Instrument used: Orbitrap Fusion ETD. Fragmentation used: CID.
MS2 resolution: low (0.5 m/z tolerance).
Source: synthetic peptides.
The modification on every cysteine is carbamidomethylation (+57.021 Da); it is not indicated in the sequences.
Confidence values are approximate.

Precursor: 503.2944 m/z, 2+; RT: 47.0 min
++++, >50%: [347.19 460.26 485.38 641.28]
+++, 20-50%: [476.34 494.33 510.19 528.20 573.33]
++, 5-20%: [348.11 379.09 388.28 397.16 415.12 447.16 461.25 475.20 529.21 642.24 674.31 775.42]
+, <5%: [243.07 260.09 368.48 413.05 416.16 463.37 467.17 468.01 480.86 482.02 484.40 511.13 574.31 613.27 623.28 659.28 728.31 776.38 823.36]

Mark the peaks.
260.09 y2, 347.19 y3, 460.26 y4, 573.33 y5, 674.31 y6, 775.42 y7, 388.28 y7^2+, 659.28 b6, 243.07 y2-NH3, 415.12 b4-H2O, 528.20 b5-H2O, 641.28 b6-H2O, 728.31 b7-H2O, 494.33 prec-H2O^2+, 416.16 b4-H2O isotope, 461.25 y4 isotope, 574.31 y5 isotope, 642.24 b6-H2O isotope, 776.38 y7 isotope

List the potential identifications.
ETTTLISLK, 99%

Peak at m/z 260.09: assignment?
Assignment for m/z 260.09: y2, i.e. the last 2 residues (LK), charge 1+.